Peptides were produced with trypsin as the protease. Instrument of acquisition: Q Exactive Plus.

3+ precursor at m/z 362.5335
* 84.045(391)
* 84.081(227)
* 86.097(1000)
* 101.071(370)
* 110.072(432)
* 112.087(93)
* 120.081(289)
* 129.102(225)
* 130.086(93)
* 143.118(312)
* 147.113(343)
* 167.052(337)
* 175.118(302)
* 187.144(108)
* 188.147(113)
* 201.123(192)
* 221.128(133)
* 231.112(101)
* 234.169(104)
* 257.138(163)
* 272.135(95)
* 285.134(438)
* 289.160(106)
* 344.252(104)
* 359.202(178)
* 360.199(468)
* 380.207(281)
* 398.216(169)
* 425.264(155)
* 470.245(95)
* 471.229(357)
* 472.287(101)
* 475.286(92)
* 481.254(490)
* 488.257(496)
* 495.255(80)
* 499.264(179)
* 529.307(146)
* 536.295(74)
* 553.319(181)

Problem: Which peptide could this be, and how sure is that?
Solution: {"HFLTVQANR": "99%"}

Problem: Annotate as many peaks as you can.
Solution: 84.045 = immonium Q-NH3 | 86.097 = immonium L/I | 101.071 = immonium Q | 110.072 = immonium H | 112.087 = immonium R-NH3 | 120.081 = immonium F | 175.118 = y1+ | 201.123 = internal TV | 257.138 = a2+ | 272.135 = y2-NH3+ | 285.134 = b2+ | 289.160 = y2+ | 360.199 = y3+ | 380.207 = b3-H2O+ | 398.216 = b3+ | 470.245 = y4-H2O+ | 471.229 = y4-NH3+ | 481.254 = b4-H2O+ | 488.257 = y4+ | 499.264 = b4+

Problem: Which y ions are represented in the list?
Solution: y1, y2, y3 and y4.

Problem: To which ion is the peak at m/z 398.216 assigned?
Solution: For m/z 398.216, the assignment is b3+: the first 3 residues (HFL), charge 1+.